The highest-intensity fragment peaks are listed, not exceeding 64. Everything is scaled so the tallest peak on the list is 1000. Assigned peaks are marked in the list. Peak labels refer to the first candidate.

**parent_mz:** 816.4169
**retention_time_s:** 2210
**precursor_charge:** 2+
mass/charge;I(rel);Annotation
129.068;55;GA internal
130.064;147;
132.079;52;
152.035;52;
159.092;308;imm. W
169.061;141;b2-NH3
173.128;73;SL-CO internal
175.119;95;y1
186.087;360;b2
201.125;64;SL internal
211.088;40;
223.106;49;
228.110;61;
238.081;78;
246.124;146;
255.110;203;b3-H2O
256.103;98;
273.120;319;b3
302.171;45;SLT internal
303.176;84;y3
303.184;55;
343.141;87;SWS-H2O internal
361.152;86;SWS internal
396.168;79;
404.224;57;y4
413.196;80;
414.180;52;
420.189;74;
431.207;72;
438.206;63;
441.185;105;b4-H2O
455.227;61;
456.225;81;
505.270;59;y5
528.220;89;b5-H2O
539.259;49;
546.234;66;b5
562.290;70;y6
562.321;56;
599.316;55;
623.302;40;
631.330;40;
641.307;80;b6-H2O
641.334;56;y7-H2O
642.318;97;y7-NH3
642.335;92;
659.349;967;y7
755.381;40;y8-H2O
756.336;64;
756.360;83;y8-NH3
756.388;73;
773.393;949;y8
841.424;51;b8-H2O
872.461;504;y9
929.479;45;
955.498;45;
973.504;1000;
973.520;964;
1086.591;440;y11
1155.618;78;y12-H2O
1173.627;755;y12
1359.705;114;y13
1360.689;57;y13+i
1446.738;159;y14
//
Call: GQSWSLTVNPGTTGAR
Confidence in the match: secure
Mods: none | Molecular formula: C69H110N22O24

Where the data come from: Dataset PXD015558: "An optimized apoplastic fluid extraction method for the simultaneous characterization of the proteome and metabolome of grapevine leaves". organism=Vitis vinifera. The study optimises a vacuum-infiltration-centrifugation method to extract apoplastic fluid from grapevine leaves for simultaneous proteome and metabolome profiling. Two cultivars, Trincadeira and Regent, were sampled from clonal plants. Proteins were fractionated by 1D gel and digested in-gel. Sample details: material: leaf apoplastic fluid; extract: apoplastic proteins, methanol/ammonium acetate precipitated, in-gel trypsin digest. For digestion, trypsin was used. Instrument = TripleTOF 6600.